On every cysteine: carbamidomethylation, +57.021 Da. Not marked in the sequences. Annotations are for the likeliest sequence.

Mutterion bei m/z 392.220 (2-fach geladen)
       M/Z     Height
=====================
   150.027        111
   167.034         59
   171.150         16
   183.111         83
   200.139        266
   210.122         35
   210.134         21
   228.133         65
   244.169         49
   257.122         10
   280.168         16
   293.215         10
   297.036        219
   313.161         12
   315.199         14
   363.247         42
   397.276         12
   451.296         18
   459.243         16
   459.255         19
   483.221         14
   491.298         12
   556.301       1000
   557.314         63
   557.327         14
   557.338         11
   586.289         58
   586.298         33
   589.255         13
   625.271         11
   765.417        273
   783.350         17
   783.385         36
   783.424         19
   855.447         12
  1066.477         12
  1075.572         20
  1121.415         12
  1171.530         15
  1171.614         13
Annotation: 244.17 = y2 +PK, 315.20 = y3 +A, 459.26 = y5 +GS, 556.30 = y6 +P, 228.13 = b2 +QV, 210.12 = b2-H2O, 200.14 = a2
Assignment: QVPGSAPK
Assignment confidence: 90%
Mods: none; Calculated monoisotopic mass: 782.4287 Da; Bond coverage: 4 of 7; Precursor neutral mass: 782.425 Da; Cleavage: one end was not made by the enzyme

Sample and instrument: Proteins were proteolysed with trypsin. The experiment used TripleTOF 6600 as its mass spectrometer.